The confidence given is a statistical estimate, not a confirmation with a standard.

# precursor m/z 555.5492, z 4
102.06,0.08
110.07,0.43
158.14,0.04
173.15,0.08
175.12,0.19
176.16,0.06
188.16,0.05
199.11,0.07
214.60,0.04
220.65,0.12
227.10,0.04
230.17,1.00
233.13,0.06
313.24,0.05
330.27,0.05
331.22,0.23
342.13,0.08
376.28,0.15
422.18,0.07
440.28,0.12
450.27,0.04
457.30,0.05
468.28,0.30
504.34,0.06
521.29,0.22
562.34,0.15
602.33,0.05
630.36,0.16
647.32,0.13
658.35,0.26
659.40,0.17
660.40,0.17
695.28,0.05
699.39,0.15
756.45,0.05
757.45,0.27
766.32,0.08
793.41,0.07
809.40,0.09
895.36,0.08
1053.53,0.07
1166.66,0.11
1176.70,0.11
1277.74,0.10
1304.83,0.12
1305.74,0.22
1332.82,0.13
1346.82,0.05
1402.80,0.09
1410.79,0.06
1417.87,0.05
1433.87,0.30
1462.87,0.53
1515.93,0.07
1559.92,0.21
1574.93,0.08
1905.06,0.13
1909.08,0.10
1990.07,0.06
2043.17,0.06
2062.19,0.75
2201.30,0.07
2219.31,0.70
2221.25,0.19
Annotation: 102.06 = immonium E | 110.07 = immonium H | 230.17 = intact tag | 331.22 = b1 | 440.28 = a2 | 450.27 = b2-H2O | 468.28 = b2 | 504.34 = y2 | 793.41 = y4 | 809.40 = b5 | 1053.53 = y6 | 1166.66 = b6 | 1410.79 = y7
Leading candidate: [+229.1629]-THPEDK[+229.1629]PYEC[+57.0215]K[+229.1629]Q [confident, 99%]
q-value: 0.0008
Source protein: Zinc finger protein 69 (ZNF69, Q9UC07)
Organism: Homo sapiens
Order not fixed by the main ion series: P3-D5, P7-Y8, E9-C10, K11-Q12

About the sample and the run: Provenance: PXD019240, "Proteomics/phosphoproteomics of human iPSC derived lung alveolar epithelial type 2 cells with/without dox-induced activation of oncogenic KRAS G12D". The sample under study is from Homo sapiens. Sample details: strain: iPSC line with NKX2-1 GFP and SFTPC tdTomato reporters; material: iPSC-derived alveolar epithelial type 2 cells; genotype: doxycycline-inducible KRAS G12D in AAVS1; extract: whole proteome; tmt mix: doxycycline vs vehicle. The protease used was trypsin. What were the spectra measured on? Q Exactive HF-X. Multiply charged fragments may be listed at their singly charged m/z, since the data were charge-deconvoluted.